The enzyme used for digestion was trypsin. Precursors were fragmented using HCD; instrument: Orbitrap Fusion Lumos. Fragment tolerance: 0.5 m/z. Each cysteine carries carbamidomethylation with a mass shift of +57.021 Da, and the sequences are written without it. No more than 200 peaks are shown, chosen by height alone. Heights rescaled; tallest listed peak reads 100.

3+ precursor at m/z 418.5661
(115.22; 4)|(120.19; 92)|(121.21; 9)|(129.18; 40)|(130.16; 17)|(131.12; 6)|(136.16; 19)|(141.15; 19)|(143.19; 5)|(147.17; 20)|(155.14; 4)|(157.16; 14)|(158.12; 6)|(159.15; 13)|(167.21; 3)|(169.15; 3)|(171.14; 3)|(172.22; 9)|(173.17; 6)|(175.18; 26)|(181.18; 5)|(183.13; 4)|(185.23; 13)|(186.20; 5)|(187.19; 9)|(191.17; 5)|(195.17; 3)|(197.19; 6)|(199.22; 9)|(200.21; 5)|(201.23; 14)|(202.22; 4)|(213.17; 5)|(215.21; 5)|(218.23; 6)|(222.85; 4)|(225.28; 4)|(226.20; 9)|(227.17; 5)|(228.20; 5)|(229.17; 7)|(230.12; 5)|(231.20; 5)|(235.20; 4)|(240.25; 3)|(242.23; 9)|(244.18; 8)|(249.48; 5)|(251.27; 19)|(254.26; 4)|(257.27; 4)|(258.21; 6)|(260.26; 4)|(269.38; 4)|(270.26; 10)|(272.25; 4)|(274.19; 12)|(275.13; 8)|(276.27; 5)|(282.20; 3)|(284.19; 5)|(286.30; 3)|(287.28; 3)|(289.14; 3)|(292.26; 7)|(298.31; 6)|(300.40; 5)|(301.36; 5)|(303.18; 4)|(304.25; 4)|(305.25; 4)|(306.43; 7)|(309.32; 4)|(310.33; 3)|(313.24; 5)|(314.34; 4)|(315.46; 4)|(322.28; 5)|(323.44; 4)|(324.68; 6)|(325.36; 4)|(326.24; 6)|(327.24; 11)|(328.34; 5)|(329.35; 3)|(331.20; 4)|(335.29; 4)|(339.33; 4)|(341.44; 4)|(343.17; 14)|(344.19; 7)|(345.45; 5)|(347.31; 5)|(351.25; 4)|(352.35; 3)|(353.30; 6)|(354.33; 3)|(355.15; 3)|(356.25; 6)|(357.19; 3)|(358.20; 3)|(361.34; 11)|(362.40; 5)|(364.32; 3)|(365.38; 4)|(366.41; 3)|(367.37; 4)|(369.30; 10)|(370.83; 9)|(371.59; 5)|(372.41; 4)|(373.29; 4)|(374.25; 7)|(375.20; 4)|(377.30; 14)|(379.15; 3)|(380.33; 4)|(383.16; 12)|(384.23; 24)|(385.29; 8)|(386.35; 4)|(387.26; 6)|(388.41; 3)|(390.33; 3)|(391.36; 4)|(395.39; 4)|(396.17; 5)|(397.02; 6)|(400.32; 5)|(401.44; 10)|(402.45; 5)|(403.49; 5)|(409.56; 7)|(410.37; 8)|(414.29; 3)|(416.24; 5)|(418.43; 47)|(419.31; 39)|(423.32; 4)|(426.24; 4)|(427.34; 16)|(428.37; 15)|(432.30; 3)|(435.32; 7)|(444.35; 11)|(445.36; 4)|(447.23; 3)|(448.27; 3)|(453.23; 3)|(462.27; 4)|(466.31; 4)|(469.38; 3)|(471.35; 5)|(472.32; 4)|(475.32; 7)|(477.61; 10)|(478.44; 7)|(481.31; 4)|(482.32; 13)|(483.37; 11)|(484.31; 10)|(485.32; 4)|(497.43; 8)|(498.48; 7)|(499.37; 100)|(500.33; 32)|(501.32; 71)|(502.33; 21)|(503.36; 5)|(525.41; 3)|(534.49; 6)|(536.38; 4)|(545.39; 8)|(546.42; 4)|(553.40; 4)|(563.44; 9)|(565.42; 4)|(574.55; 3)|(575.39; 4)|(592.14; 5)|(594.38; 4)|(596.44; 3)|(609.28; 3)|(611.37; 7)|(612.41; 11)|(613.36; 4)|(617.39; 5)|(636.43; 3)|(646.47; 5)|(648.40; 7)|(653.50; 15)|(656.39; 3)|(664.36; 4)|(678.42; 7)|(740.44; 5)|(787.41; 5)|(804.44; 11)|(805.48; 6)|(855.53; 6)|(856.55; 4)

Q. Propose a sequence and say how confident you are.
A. ADLVDKHGASIK, almost certain, 99%

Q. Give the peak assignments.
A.
- y(1)-H2O, 129.18
- y(1), 147.17
- a(2), 159.15
- b(2), 187.19
- y(2)-H2O, 242.23
- y(7) 2+, 370.83
- y(5), 475.32
- y(6), 612.41
- y(6) isotope, 613.36

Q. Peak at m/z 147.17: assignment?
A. The ion at m/z 147.17 is y(1), corresponding to the last residue (K), charge 1+.

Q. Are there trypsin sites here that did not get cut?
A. Count: 1. Location: after K6.